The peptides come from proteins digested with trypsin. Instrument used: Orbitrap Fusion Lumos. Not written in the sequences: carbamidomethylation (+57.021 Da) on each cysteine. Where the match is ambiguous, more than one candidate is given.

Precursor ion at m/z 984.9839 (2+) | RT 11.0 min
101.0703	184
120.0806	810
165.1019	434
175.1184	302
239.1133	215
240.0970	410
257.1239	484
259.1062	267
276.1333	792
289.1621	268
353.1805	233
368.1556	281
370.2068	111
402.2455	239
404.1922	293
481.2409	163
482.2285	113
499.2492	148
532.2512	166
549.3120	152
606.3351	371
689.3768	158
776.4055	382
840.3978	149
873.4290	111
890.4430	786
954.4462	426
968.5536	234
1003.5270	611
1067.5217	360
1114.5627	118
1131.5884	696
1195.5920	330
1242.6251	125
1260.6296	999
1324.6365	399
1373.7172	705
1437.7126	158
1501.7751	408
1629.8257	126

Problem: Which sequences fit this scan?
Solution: FQQQLEQLNSM[+15.9949]GFINR
Match confidence: very high

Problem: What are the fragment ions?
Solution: 175.1184 [y1], 289.1621 [y2], 402.2455 [y3], 549.3120 [y4], 606.3351 [y5], 840.3978 [y7], 954.4462 [y8], 1067.5217 [y9], 1195.5920 [y10], 1324.6365 [y11], 1437.7126 [y12], 276.1333 [b2], 404.1922 [b3], 532.2512 [b4], 689.3768 [y6-CH4SO], 776.4055 [y7-CH4SO], 890.4430 [y8-CH4SO], 1003.5270 [y9-CH4SO], 1131.5884 [y10-CH4SO], 1260.6296 [y11-CH4SO], 1373.7172 [y12-CH4SO], 1501.7751 [y13-CH4SO], 1629.8257 [y14-CH4SO], 259.1062 [b2-NH3], 370.2068 [internal QQL], 499.2492 [internal QQLE], 101.0703 [Imm-Q], 120.0806 [Imm-F]